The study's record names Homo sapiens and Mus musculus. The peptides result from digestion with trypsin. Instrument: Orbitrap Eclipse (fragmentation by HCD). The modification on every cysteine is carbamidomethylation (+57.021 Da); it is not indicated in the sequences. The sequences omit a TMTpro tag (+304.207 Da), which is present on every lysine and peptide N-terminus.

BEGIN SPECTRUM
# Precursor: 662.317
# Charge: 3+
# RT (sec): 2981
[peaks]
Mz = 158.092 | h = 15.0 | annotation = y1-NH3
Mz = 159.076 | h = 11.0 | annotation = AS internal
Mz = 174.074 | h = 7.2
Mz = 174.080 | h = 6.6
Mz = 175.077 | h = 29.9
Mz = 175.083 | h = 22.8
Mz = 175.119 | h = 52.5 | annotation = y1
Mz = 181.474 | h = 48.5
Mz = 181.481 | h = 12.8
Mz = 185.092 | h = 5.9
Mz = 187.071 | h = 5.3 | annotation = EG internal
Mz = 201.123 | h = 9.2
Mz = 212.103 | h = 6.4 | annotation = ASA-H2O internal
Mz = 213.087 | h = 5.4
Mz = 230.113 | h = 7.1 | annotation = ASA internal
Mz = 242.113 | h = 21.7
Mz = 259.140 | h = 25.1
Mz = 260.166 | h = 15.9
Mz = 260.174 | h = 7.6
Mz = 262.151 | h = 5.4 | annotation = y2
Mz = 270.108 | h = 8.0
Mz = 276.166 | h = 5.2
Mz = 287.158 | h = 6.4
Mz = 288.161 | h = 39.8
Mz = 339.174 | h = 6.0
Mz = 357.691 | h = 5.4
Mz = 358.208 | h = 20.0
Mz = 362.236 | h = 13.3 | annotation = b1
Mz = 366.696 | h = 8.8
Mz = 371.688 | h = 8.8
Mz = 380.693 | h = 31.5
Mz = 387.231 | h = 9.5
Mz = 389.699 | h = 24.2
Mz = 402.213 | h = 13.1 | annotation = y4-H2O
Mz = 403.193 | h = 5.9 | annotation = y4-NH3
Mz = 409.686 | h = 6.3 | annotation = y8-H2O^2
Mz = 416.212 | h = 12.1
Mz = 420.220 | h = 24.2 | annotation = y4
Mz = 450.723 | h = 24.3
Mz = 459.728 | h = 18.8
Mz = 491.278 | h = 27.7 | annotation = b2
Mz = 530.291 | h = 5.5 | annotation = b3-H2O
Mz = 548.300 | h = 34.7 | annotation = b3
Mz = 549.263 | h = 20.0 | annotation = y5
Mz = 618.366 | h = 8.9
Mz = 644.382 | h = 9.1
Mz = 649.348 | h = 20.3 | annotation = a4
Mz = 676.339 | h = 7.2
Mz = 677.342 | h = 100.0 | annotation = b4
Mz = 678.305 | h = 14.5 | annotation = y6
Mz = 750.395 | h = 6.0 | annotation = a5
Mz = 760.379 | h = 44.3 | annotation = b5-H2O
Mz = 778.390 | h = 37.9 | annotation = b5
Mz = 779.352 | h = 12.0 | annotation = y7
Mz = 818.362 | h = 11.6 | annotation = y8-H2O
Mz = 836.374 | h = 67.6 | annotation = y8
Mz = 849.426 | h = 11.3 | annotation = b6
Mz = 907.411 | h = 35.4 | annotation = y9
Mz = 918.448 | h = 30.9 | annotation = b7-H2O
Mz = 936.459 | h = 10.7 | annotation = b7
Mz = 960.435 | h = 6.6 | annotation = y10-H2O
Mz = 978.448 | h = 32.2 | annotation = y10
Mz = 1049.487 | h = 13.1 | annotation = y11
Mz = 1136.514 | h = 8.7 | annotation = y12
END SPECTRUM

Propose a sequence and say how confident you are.
GEGETASAAAGTEEGTSR (almost certain)

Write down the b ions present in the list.
b1, b2, b3, b4, b5, b6 and b7.